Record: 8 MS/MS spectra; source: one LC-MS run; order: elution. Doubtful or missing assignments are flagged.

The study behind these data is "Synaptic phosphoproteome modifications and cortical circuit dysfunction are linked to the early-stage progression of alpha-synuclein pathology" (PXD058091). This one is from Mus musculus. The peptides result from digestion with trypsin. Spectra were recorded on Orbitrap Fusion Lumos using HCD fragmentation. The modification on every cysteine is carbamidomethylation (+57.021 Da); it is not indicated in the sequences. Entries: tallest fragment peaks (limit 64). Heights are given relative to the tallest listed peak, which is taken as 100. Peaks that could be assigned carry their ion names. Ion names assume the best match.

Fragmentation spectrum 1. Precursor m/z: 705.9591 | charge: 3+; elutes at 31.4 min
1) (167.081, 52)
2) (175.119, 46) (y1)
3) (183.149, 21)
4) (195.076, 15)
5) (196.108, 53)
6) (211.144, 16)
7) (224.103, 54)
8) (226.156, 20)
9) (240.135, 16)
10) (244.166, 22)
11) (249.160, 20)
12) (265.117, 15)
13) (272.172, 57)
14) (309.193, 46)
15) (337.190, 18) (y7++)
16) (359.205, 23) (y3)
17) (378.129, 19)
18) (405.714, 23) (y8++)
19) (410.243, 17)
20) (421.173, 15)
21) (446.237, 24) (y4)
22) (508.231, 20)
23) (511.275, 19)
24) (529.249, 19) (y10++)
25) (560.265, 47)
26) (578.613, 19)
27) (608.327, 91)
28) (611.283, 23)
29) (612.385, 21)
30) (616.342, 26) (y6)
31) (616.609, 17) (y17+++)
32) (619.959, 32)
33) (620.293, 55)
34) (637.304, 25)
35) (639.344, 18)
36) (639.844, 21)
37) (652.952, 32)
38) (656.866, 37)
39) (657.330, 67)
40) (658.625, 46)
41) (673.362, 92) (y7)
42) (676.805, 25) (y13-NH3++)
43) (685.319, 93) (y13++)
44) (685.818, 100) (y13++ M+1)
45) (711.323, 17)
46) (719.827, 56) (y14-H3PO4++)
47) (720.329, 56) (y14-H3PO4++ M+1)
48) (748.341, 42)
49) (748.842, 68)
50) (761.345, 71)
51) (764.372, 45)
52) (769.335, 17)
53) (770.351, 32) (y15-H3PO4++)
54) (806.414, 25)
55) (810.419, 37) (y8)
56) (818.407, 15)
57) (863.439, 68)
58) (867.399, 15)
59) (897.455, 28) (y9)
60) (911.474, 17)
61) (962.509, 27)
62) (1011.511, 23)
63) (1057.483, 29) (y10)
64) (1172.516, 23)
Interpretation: TS[+79.9663]PLTS[+79.9663]PTNCSHGGLSPSR 0.85; else T[+79.9663]SPLTS[+79.9663]PTNCSHGGLSPSR 0.10
Mods: phosphorylation on S2 and phosphorylation on S6
Precursor error: +2.9 ppm
Matched intensity: 33%
Backbone bonds with an ion: 10 of 18
Taxon: Mus musculus
Measured neutral mass: 2114.855 Da

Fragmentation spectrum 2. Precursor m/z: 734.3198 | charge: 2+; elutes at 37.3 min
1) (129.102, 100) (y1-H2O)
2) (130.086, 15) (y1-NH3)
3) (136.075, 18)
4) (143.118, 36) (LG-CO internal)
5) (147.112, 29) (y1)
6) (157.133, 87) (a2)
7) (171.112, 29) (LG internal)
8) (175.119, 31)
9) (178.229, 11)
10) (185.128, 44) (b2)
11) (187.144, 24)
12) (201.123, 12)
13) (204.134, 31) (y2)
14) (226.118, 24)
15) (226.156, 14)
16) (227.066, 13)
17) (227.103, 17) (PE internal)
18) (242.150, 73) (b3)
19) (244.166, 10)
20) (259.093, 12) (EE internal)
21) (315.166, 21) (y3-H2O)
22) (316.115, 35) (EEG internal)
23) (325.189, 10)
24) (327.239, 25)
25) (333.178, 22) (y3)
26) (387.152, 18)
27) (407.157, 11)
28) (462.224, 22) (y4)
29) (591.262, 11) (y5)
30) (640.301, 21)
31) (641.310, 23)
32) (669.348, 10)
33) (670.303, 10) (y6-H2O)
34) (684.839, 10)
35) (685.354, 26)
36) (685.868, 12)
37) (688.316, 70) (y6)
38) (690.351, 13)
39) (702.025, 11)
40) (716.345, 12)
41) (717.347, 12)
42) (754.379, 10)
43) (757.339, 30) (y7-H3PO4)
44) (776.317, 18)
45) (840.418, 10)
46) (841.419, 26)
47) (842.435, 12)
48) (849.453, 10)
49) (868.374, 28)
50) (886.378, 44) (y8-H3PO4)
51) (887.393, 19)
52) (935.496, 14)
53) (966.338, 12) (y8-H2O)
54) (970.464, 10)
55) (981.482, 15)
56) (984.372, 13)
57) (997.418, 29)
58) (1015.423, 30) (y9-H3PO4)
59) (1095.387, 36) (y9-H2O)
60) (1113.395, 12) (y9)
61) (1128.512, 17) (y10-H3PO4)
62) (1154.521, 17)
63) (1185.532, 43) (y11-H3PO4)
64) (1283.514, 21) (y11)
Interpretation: ALGLEES[+79.9663]PEEEGK 0.99
Mods: phosphorylation on S7
Precursor error: +4.9 ppm
Matched intensity: 60%
Backbone bonds with an ion: 9 of 12
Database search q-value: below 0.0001
Taxon: Mus musculus
Measured neutral mass: 1466.625 Da

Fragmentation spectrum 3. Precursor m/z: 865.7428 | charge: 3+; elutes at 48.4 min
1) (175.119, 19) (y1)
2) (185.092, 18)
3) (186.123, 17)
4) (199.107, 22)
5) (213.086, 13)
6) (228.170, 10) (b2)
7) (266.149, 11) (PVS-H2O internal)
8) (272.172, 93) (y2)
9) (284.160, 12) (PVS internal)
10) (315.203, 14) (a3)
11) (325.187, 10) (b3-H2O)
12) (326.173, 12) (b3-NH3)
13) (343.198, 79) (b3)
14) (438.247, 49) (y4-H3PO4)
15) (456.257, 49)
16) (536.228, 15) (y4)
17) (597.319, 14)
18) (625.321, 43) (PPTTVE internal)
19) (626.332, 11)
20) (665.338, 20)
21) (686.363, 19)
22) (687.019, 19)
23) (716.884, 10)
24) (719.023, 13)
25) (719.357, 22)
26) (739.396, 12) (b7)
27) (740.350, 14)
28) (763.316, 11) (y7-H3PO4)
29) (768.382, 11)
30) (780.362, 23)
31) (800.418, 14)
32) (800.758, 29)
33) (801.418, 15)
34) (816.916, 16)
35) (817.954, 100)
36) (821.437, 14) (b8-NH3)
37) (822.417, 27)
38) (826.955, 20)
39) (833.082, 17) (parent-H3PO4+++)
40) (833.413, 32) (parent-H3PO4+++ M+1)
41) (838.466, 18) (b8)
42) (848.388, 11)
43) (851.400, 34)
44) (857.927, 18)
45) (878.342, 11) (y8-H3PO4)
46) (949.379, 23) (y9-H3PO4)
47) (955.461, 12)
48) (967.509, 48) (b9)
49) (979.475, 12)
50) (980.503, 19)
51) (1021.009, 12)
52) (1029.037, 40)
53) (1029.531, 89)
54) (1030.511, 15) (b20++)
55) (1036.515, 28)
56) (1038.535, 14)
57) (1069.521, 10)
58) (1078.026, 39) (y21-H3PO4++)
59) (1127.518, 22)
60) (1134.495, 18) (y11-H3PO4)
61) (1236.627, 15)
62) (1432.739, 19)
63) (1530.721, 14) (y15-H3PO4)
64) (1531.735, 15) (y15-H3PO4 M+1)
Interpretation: KVDPPTTVEPVSLGKADSAS[+79.9663]PS[+79.9663]PR 0.60; else KVDPPTTVEPVSLGKADS[+79.9663]AS[+79.9663]PSPR 0.20; else KVDPPTTVEPVSLGKADS[+79.9663]ASPS[+79.9663]PR 0.15
Taxon: Mus musculus
Measured neutral mass: 2594.207 Da

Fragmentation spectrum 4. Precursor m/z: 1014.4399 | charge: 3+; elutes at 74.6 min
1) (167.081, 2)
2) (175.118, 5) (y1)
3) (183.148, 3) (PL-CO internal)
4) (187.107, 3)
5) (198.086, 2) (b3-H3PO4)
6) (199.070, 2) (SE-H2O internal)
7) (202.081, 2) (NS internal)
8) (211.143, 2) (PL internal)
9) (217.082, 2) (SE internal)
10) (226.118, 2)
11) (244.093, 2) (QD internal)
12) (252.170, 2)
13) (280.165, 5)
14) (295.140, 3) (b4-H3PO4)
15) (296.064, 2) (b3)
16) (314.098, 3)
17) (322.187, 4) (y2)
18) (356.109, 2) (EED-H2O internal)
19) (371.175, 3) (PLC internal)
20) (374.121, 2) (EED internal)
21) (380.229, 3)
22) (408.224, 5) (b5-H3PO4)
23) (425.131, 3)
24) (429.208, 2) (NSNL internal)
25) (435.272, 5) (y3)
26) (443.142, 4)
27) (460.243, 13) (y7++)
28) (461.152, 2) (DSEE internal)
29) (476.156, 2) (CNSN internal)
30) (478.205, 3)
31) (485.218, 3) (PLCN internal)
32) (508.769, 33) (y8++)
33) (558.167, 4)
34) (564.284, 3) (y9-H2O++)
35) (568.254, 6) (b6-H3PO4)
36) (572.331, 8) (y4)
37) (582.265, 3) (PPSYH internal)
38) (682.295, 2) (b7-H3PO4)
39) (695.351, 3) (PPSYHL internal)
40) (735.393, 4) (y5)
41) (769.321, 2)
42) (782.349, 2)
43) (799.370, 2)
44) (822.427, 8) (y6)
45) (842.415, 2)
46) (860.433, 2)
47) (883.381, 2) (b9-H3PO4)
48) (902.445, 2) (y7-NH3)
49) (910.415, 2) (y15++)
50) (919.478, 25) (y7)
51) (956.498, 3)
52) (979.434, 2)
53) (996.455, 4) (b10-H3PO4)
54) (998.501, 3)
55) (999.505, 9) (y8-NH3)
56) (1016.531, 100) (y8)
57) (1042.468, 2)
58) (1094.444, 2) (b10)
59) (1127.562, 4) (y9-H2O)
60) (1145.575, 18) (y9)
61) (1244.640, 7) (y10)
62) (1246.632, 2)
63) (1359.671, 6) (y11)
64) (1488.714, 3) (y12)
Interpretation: AGS[+79.9663]PLCNSNLQDSEEDVEPPSYHLFR 0.99
Mods: phosphorylation on S3
Precursor error: +2.3 ppm
Matched intensity: 86%
Backbone bonds with an ion: 15 of 25
Taxon: Mus musculus
Measured neutral mass: 3040.298 Da

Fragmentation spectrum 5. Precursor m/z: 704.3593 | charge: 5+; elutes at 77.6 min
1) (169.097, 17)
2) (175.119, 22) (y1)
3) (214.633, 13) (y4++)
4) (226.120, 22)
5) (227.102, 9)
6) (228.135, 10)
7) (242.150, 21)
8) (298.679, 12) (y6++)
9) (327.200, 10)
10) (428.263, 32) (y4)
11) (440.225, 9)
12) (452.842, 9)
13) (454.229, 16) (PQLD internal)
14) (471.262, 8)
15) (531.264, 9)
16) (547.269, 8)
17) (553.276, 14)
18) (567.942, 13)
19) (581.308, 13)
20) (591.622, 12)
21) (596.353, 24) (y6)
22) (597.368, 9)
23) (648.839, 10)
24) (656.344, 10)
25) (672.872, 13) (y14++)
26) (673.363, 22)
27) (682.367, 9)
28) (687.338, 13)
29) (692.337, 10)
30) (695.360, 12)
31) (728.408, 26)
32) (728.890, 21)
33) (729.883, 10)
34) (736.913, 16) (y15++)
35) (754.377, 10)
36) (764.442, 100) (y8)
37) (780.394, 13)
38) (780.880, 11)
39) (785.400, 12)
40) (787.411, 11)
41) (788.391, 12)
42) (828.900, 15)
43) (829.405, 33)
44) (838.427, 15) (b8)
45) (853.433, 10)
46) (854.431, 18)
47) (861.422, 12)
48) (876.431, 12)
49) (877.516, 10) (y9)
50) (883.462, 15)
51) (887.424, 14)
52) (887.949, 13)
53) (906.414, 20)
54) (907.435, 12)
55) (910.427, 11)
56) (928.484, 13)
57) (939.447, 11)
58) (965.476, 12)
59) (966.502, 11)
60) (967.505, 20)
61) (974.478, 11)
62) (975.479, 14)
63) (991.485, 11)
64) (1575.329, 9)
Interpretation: SSPQLDPLRKS[+79.9663]PTMEQAVQTASAHLPAPAPVGR 0.40; else SS[+79.9663]PQLDPLRKSPTMEQAVQTASAHLPAPAPVGR 0.30; else S[+79.9663]SPQLDPLRKSPTMEQAVQTASAHLPAPAPVGR 0.10; else none of these 0.20
Measured neutral mass: 3516.760 Da

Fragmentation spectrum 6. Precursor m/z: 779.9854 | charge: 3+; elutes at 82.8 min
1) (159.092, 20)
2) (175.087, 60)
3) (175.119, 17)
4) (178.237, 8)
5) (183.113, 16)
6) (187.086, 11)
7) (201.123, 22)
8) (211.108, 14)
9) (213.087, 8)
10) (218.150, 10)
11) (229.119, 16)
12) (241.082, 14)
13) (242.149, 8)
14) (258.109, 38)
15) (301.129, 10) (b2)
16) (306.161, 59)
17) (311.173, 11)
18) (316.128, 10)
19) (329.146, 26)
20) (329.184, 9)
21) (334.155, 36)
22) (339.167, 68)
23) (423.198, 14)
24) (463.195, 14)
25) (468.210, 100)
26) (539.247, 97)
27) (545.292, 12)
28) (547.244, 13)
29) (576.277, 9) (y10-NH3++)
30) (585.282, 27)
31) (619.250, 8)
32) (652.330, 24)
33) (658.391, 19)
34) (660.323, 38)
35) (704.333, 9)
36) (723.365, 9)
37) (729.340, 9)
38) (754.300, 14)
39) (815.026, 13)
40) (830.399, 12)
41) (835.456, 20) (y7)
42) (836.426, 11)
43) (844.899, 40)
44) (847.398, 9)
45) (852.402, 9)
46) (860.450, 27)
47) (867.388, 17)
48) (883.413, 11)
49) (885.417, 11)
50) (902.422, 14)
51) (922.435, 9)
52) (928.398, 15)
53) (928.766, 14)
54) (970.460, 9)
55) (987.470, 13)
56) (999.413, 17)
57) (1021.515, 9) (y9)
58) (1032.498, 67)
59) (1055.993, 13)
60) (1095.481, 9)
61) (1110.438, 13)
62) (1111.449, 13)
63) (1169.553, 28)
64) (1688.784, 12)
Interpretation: HYT[+79.9663]VGSY[+79.9663]DSFDAPSDYIIK 0.10; else HYT[+79.9663]VGS[+79.9663]YDSFDAPSDYIIK 0.10; else HYTVGS[+79.9663]YDS[+79.9663]FDAPSDYIIK 0.10; else HYT[+79.9663]VGSYDS[+79.9663]FDAPSDYIIK 0.10; else none of these 0.60
Measured neutral mass: 2336.934 Da
Further peaks fit a co-eluting peptide: FWEVISDEHGIDPTGTYHGDSDLQLER [z=4] - 175.119 y1, 334.155 b2, 463.195 b3, 658.391 y5, 860.450 y7, 1032.498 y9, 1169.553 y10, 1688.784 y15

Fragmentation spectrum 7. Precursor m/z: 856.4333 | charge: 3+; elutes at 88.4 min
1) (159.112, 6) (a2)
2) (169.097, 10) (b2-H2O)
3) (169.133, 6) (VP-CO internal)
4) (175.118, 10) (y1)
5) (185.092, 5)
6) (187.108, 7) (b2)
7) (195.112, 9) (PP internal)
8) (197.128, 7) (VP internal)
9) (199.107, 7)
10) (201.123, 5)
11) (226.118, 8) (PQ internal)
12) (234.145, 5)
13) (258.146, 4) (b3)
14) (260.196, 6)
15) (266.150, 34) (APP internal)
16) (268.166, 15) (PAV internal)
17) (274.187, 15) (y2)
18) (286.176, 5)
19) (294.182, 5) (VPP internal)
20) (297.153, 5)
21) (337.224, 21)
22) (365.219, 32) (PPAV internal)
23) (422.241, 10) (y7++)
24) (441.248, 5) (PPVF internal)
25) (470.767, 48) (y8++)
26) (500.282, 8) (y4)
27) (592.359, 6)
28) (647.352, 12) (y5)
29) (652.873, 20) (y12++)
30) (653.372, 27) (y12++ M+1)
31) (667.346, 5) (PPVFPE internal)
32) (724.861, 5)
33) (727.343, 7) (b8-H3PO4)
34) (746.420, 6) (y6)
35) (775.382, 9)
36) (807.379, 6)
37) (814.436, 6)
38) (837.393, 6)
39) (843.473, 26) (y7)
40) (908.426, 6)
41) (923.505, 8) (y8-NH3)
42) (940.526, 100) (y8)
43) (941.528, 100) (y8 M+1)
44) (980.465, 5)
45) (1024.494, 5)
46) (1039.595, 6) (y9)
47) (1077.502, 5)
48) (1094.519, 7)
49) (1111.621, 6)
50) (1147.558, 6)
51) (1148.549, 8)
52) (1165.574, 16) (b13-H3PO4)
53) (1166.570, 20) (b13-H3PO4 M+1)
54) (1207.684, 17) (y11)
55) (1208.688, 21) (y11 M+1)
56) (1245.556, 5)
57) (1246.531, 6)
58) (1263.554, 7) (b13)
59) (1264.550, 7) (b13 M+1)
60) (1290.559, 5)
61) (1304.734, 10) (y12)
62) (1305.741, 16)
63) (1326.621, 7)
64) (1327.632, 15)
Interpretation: SVATGPMT[+79.9663]PQAAAPPAVPPVFPEVR 0.80; else SVAT[+79.9663]GPMTPQAAAPPAVPPVFPEVR 0.15
Taxon: Mus musculus
Measured neutral mass: 2566.278 Da

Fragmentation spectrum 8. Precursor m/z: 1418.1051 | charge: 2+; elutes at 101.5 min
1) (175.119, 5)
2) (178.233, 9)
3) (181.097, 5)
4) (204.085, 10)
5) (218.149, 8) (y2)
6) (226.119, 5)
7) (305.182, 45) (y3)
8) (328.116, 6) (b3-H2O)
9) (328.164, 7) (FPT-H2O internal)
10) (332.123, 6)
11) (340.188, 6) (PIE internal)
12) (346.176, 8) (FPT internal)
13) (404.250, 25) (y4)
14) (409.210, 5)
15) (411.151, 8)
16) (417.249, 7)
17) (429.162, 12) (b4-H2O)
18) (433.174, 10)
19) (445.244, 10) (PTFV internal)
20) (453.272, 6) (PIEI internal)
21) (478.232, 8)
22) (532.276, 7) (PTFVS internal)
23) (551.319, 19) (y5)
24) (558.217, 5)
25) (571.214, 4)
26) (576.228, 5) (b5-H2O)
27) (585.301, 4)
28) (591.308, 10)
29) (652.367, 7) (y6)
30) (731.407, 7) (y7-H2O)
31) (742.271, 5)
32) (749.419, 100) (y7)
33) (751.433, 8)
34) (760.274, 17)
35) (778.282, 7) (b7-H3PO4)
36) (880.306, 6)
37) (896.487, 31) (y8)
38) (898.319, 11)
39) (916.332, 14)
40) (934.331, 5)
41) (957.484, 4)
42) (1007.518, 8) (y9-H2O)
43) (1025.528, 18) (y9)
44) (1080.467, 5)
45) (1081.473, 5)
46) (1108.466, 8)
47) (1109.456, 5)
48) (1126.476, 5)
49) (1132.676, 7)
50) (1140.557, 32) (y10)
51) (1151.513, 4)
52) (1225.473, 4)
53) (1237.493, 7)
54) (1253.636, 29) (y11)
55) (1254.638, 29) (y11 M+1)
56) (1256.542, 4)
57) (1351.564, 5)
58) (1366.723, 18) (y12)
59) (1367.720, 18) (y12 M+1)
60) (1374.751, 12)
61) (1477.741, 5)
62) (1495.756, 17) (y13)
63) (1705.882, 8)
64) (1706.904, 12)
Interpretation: ESETFS[+79.9663]DSS[+79.9663]PIEIIDEFPTFVSAK 0.25; else ESETFSDS[+79.9663]S[+79.9663]PIEIIDEFPTFVSAK 0.25; else ESET[+79.9663]FSDSS[+79.9663]PIEIIDEFPTFVSAK 0.15; else ES[+79.9663]ETFSDSS[+79.9663]PIEIIDEFPTFVSAK 0.15; else none of these 0.20
Taxon: Mus musculus
Measured neutral mass: 2834.196 Da